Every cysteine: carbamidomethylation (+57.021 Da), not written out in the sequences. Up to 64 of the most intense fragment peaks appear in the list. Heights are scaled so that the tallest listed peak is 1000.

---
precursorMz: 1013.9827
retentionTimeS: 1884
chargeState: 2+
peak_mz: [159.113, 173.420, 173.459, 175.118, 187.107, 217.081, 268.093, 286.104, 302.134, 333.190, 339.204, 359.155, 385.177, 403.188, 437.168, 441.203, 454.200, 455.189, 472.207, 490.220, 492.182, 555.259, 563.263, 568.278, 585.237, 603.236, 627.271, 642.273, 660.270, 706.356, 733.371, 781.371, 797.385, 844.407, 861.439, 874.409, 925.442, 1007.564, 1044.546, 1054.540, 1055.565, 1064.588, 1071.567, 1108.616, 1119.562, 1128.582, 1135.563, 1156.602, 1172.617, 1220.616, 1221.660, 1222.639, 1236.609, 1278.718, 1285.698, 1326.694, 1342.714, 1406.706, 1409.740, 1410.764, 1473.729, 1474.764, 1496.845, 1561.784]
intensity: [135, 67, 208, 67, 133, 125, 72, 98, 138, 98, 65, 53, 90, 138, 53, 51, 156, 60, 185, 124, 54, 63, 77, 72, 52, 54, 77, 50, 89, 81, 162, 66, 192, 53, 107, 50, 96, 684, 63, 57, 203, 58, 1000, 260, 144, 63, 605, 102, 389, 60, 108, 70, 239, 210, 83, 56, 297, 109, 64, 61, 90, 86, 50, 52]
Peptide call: SVDTSMGLTPLQGLM[Oxidation]M[Oxidation]GTR
Estimated confidence: secure, 98%
Elemental formula: C82H143N23O30S3 | Monoisotopic mass: 2025.9533 Da | Error: -1.2 ppm | Bond coverage: 10 of 18 | Source protein: Acetate kinase (ackA, Q8RED7) | Protein positions: 223-241 | Organism: Fusobacterium nucleatum
What each peak is: 1071.567: y10-CH4SO, 1135.563: y10, 1172.617: y11-CH4SO, 1342.714: y13-CH4SO, 1236.609: y11, 472.207: b5-H2O, 733.371: y7-CH4SO, 403.188: b4, 302.134: b3, 159.113: a2, 187.107: b2, 490.220: b5, 1406.706: y13, 333.190: y3, 385.177: b4-H2O, 660.270: b7-H2O, 1285.698: y12-CH4SO, 627.271: y5, 563.263: y5-CH4SO, 568.278: y10 2+, 175.118: y1, 339.204: internal PLQ, 603.236: b6-H2O, 874.409: b9-H2O

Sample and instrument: Species of origin: Fusobacterium nucleatum subsp. nucleatum ATCC 23726. Sample conditions: strain: ATCC 23726. Proteins were proteolysed with trypsin. Precursors were fragmented using HCD; instrument: Orbitrap Fusion.